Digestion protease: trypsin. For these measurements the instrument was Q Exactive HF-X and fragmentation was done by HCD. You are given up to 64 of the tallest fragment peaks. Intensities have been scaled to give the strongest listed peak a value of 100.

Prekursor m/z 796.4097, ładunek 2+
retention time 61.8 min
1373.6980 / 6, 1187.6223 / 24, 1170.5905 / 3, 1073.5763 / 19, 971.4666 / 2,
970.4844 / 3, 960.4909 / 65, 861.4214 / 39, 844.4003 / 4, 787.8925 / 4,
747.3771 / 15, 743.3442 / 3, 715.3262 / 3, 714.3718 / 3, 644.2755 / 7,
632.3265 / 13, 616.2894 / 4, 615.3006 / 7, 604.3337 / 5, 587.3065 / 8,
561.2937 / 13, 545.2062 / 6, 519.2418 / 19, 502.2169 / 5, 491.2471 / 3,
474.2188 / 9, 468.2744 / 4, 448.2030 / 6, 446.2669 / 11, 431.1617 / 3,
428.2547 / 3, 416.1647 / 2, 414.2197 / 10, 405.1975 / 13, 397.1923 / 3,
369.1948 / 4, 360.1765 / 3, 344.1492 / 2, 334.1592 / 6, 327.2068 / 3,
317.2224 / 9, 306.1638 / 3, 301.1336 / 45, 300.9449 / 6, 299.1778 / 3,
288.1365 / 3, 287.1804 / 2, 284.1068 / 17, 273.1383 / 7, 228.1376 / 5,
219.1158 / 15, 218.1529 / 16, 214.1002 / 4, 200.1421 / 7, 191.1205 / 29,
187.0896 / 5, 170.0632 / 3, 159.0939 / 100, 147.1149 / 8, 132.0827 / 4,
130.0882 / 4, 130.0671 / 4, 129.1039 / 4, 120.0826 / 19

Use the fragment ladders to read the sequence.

The neutral mass of the precursor (m/z 796.4097, 2+) is 1590.805 Da.

Beginning at water plus a proton (19.018), read the y ions from the C-terminus:
y1 147.1149: +128.0971 = K
y2 218.1529: +71.0380 = A
y3 317.2224: +99.0695 = V
y4 446.2669: +129.0445 = E
y5 561.2937: +115.0268 = D
y6 747.3771: +186.0834 = W
y7 861.4214: +114.0443 = N
y8 960.4909: +99.0695 = V
y9 1073.5763: +113.0854 = L/I
y10 1187.6223: +114.0460 = N
y11 1373.6980: +186.0757 = W
Final y -> MH+: 218.11 = a gap that could be A + F

The b series goes from the N-terminus, and its starting value is a proton (1.007):
b2 219.1158: +218.1085 = a gap that could be A + F
b3 405.1975: +186.0817 = W
b4 519.2418: +114.0443 = N
b5 632.3265: +113.0847 = L/I

Reading, N- to C-terminus: <gap 218.1085>WNLVNWDEVAK (unresolved stretches are given as masses). Each L may be isoleucine.

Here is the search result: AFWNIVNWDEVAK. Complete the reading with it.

218.1085 = AF (calculated 218.106)
Calculated mass 1590.783 Da; observed 1590.805 Da.

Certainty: almost certain
Peak annotations:
imm(F): 120.0826
y_1-H2O: 129.1039
y_1-NH3: 130.0882
y_1: 147.1149
imm(W): 159.0939
a_2: 191.1205
y_2-H2O: 200.1421
y_2: 218.1529
b_2: 219.1158
int NI: 228.1376
int WN-CO: 273.1383
int WN: 301.1336
int FW-CO: 306.1638
y_3: 317.2224
int NIV: 327.2068
int FW: 334.1592
int DEV: 344.1492
b_3: 405.1975
int WNI: 414.2197
int NWD: 416.1647
y_4-H2O: 428.2547
int WDE: 431.1617
y_4: 446.2669
int FWN: 448.2030
a_4: 491.2471
b_4-NH3: 502.2169
b_4: 519.2418
int NWDE: 545.2062
y_5: 561.2937
a_5: 604.3337
b_5-NH3: 615.3006
b_5: 632.3265
b_6-NH3: 714.3718
y_6: 747.3771
precursor-NH3²⁺: 787.8925
y_7-NH3: 844.4003
y_7: 861.4214
y_8: 960.4909
y_9: 1073.5763
y_10-NH3: 1170.5905
y_10: 1187.6223
y_11: 1373.6980